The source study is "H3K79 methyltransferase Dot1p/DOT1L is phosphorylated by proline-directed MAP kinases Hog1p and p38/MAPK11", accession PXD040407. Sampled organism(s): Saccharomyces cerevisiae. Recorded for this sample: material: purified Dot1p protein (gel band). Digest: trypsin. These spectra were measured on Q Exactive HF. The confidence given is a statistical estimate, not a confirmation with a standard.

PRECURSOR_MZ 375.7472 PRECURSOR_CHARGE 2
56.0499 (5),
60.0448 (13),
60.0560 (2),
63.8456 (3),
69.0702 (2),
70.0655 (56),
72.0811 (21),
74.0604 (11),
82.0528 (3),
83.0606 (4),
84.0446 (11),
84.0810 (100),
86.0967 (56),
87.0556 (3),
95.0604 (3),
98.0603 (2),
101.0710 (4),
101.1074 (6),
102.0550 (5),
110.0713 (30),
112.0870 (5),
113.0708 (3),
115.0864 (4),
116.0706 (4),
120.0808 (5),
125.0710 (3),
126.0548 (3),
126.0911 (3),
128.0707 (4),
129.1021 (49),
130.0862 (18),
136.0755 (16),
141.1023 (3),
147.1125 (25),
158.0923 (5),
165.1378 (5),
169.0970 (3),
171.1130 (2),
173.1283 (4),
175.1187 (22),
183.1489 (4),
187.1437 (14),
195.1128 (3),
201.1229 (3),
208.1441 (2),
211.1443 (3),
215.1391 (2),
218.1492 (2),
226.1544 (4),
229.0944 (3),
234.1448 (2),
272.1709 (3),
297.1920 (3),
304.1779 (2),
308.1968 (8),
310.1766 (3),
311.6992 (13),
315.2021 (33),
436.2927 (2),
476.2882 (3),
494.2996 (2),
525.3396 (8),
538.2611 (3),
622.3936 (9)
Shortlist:
1. KPPIPAK	confident, 98%
Protein match: Ubiquitin carboxyl-terminal hydrolase 7 (UBP7, P40453)
Organism: Saccharomyces cerevisiae
Measured neutral mass: 749.480 Da
Order taken from the database: P3-I4
Explained peaks:
imm. P	70.07
imm. K-NH3	84.08
imm. L/I	86.10
a1	101.11
y1-H2O	129.10
y1-NH3	130.09
y1	147.11
y2-NH3	201.12
b2-H2O	208.14
y2	218.15
b2	226.15
y3-H2O	297.19
internal-PPI	308.20
y6++	311.70
y3	315.20
b4	436.29
internal-PPIPA	476.29
y5	525.34
y6	622.39